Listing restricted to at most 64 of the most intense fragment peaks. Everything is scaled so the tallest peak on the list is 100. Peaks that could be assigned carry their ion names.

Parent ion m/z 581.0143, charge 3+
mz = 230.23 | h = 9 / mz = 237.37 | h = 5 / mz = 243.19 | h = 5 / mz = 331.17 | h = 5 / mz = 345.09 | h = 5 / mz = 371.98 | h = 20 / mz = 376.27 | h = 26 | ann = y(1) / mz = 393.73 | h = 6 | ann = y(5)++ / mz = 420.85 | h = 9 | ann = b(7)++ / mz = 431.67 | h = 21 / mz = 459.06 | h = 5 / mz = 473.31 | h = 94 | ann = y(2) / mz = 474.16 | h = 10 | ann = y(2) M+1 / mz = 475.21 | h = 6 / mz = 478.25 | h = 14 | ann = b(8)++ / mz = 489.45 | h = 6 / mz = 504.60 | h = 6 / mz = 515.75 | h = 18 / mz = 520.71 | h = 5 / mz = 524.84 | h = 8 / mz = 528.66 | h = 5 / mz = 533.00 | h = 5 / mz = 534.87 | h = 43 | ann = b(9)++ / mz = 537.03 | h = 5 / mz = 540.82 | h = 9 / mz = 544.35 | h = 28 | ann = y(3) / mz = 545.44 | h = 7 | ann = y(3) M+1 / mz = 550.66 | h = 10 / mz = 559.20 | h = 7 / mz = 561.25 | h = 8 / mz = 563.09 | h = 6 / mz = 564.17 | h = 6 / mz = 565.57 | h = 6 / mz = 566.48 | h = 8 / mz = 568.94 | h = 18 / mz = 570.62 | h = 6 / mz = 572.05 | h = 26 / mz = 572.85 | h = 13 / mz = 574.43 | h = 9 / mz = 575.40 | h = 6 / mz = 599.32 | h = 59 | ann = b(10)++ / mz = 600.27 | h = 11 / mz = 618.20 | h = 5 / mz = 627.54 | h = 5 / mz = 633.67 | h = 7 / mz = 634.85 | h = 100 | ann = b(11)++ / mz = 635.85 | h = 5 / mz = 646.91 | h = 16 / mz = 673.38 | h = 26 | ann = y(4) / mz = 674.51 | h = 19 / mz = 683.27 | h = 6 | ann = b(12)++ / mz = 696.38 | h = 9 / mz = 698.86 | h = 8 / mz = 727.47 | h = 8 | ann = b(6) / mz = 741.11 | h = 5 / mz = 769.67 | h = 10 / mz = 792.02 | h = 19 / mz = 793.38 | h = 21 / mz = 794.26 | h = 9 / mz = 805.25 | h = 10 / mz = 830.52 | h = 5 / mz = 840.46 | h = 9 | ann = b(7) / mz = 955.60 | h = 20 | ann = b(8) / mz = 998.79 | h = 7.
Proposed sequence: [+229.1629]-AVGNVGLDIEAPK[+229.1629]
Estimated confidence: near certain, 99%
Mods: a TMT 6/10/11-plex tag on the N-terminus and a TMT 6/10/11-plex tag on K13; Formula: C72[13C]8H135N17[15N]2O23; Theoretical neutral mass: 1740.0187 Da; Mass error: +1.3 ppm; Intensity explained: 51%; From protein: Pre-mRNA-splicing factor ISY1 (PAPYR_3572, A0ABQ8ULX5); Position in protein: 188-200; Taxon: Paratrimastix pyriformis; Order not shown by the fragments: A1-G6

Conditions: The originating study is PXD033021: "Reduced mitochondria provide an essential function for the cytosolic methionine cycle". The sample is from Paratrimastix pyriformis. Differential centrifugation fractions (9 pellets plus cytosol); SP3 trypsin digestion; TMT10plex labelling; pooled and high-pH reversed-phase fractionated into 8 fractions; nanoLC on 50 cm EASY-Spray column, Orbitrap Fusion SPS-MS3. Conditions of this sample: material: cells; tmt channels: differential centrifugation subcellular fractions (LOPIT). Digestion enzyme: trypsin. Instrument used: Orbitrap Fusion. Fragmentation used: CID. Expect fragment mass errors of up to 0.5 m/z.